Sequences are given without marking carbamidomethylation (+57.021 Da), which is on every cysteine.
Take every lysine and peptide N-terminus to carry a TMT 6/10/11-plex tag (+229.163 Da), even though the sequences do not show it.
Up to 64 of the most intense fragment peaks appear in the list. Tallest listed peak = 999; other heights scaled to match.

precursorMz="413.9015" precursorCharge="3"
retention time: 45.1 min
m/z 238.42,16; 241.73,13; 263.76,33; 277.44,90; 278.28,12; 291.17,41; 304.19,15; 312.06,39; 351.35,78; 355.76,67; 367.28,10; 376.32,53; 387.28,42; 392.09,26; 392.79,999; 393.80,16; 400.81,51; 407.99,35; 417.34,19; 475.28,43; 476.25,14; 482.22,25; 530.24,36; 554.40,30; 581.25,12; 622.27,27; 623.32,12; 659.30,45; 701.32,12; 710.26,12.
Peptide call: HDVELLER
How sure: 0.90
Mods: only the fixed ones; Molecular formula: C51[13C]4H91N14[15N]O17; Bond coverage: 3 of 7; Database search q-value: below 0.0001; From protein: Aspartate beta-hydroxylase domain-containing protein 2 (Asphd2, Q80VP9); Protein positions: 160-167; Residues the ladder does not order: H1-D2, L5-R8
Ions assigned:
mz,ion
291.17,b3++
355.76,b4++
407.99,precursor-H2O+++
482.22,b2
530.24,y4
659.30,y5

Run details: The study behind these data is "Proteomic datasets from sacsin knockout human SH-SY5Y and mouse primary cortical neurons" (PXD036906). This sample is of Mus musculus origin. The digest was prepared with trypsin. Fragmentation used: CID. Fragment tolerance: 0.5 m/z.